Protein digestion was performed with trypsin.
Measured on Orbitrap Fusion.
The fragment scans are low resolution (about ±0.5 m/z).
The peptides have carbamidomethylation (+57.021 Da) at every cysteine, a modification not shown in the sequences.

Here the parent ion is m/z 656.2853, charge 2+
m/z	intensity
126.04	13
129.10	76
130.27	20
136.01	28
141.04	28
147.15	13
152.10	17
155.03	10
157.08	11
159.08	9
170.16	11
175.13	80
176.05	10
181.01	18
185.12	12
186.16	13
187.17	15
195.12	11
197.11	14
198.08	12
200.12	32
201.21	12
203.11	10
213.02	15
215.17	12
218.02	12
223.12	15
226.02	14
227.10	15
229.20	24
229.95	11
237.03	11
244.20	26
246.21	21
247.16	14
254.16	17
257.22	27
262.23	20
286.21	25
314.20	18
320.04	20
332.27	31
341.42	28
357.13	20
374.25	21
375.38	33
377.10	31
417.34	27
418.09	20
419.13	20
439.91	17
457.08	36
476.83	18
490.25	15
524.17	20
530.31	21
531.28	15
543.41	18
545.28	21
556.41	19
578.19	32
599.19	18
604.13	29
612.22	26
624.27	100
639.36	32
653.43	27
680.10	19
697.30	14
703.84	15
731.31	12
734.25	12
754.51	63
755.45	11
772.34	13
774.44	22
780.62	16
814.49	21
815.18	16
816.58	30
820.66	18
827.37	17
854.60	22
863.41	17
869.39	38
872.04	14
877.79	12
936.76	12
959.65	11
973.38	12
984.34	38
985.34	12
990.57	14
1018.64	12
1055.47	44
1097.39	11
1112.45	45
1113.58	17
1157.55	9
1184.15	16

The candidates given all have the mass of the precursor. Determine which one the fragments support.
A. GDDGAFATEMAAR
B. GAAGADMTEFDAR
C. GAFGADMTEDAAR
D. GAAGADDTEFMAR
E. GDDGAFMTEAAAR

Best fit: D
The matched b and y ions number 3 for A, 10 for B, 4 for C, 14 for D and 3 for E.

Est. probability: 99%
What each peak is: {"175.13": "y1", "246.21": "y2", "377.10": "y3", "524.17": "y4", "653.43": "y5", "754.51": "y6", "869.39": "y7", "984.34": "y8", "1055.47": "y9", "1112.45": "y10", "129.10": "b2", "200.12": "b3", "257.22": "b4", "157.08": "y1-H2O", "229.20": "a4 or y2-NH3", "755.45": "y6 iso1", "985.34": "y8 iso1", "1113.58": "y10 iso1"}